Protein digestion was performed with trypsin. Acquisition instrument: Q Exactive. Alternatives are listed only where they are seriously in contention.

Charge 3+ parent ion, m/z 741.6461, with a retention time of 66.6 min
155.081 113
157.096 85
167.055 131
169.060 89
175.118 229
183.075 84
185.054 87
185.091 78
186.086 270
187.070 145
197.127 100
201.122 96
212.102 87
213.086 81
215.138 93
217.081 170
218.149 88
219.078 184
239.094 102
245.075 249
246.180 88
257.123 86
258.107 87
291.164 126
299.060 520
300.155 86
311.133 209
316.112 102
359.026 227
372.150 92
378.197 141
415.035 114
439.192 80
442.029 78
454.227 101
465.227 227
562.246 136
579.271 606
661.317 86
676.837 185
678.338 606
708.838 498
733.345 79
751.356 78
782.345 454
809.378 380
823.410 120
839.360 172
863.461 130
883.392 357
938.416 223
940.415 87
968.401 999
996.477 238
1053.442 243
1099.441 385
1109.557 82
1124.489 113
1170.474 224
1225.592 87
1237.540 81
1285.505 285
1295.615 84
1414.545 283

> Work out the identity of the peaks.
y3 +SGK	291.164
y4 +S	378.197
y5 +S	465.227
y6 +N	579.271
y7 +V	678.338
y8 +M	809.378
y9 +E	938.416
y10 +D	1053.442
y11 +A	1124.489
b2 +(-17.03)-QA	183.075
b3 +Q	311.133
b4 +Q	439.192
b7 +ERD	839.360
b8 +E	968.401
b9 +M	1099.441
b10 +A	1170.474
b11 +D	1285.505
b12 +E	1414.545
y6-NH3	562.246
y7-NH3	661.317
a2	155.081
internal AD	187.070
internal DE-CO	217.081
internal DE	245.075
internal QQ	257.123
internal QE	258.107
internal ADE	316.112

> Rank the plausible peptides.
(-17.03)-QAQQERDEMADEMVNSSSGK
Certainty: 99%